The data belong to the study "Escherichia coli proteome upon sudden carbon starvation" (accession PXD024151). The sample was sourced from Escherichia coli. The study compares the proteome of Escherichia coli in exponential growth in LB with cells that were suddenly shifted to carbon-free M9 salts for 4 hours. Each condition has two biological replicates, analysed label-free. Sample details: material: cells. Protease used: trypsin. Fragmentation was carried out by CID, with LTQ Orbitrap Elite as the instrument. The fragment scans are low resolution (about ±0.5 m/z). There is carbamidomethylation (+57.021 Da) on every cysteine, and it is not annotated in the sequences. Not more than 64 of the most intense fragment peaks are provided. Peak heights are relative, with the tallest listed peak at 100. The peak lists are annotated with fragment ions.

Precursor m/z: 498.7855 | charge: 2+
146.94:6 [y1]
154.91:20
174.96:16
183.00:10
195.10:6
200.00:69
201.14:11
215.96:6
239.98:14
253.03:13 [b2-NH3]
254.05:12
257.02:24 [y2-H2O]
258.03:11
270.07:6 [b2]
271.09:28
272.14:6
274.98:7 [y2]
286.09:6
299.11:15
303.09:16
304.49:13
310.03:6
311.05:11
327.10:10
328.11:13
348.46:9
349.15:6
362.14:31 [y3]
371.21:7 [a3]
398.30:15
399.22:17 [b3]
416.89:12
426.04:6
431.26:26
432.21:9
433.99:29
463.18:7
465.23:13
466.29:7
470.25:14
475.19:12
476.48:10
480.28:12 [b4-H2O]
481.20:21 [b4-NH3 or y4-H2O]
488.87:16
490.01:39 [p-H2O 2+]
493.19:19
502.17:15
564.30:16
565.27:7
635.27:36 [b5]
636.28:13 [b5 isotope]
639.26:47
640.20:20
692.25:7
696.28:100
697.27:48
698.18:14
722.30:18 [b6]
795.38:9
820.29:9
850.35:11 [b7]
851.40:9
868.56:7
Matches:
#1 LREVHSQK	95%
Modifications: none; Calculated monoisotopic mass: 995.5512 Da; Error: +5.2 ppm; Bonds covered: 5 of 7; Measured neutral mass: 995.556 Da; Residues whose order the peaks leave open: L1-R2, V4-H5